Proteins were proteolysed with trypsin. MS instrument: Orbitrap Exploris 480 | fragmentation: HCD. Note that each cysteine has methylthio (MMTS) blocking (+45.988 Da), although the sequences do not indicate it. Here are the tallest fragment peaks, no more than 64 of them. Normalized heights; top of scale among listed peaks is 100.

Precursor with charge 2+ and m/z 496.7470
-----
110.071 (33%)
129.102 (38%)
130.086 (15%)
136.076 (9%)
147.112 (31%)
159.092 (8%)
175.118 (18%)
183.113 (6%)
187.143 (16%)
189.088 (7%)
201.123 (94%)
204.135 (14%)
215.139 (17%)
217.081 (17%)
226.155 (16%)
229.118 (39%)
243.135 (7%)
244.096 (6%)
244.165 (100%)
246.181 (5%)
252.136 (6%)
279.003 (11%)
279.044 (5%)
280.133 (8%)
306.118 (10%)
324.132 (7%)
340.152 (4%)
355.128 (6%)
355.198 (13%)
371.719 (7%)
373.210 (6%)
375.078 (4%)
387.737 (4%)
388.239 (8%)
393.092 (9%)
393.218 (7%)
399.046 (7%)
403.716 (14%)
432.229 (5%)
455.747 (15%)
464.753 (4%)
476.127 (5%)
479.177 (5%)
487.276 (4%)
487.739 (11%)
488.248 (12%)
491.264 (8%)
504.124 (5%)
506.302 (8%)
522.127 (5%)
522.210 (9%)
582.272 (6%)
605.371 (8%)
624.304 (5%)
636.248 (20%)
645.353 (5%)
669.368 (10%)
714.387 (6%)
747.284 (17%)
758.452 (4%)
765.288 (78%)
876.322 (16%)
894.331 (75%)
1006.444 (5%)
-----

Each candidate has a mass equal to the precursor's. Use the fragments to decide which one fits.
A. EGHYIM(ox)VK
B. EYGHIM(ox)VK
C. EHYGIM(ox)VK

A, which is EGHYIM(ox)VK. How many b and y ions does each candidate match? 9 for A, 6 for B and 6 for C.

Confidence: high
Assignments: 110.071 imm(H); 129.102 y1-18; 130.086 y1-17; 136.076 imm(Y); 147.112 y1; 244.096 b4^2+; 246.181 y2; 306.118 b3-18; 324.132 b3; 371.719 y6-64^2+; 393.218 y3; 403.716 y6^2+; 432.229 y7^2+; 487.739 precursor-18^2+; 506.302 y4; 582.272 b5-18; 605.371 y5-64; 669.368 y5